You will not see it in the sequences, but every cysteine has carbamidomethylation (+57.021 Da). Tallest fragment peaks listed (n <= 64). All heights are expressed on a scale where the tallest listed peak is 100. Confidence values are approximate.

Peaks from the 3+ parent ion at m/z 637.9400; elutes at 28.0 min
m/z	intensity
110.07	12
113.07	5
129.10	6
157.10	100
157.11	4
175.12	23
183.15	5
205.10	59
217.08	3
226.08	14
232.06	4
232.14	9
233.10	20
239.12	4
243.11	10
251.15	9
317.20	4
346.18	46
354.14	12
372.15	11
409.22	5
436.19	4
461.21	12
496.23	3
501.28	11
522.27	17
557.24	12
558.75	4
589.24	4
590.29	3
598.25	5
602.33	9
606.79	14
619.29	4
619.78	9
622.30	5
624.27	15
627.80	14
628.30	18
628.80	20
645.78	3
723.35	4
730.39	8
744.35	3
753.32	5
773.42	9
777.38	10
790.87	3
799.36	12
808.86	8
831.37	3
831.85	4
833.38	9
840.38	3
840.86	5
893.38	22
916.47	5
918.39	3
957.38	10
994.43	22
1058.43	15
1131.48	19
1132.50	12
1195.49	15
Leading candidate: TMENQIHTGM[Oxidation]EYDNGR
Estimated confidence: 0.99
Other possibilities: none
Modifications: oxidation on M10
Theoretical neutral mass: 1910.7887 Da
Mass error: +4.9 ppm
Protein: Synaptic vesicle glycoprotein 2C (SV2C, Q496J9)
Organism: Homo sapiens
Assigned peaks: 205.10 = a2 | 346.18 = y3 | 175.12 = y1 | 994.43 = y9-64 | 893.38 = y8-64 | 233.10 = b2 | 1131.48 = y10-64 | 624.27 = y5 | 1058.43 = y9 | 1195.49 = y10 | 461.21 = y4 | 354.14 = int ENQ-18 | 110.07 = immonium H | 372.15 = int ENQ | 957.38 = y8 | 232.14 = y2 | 753.32 = y6 | 598.25 = y10^2+ | 409.22 = int IHTG | 831.85 = y14-17^2+ | 589.24 = y10-18^2+ | 157.11 = y1-18 | 645.78 = y11-18^2+ | 831.37 = y14-18^2+

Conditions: Origin (species): Homo sapiens. Tandem mass spectra were obtained by HCD.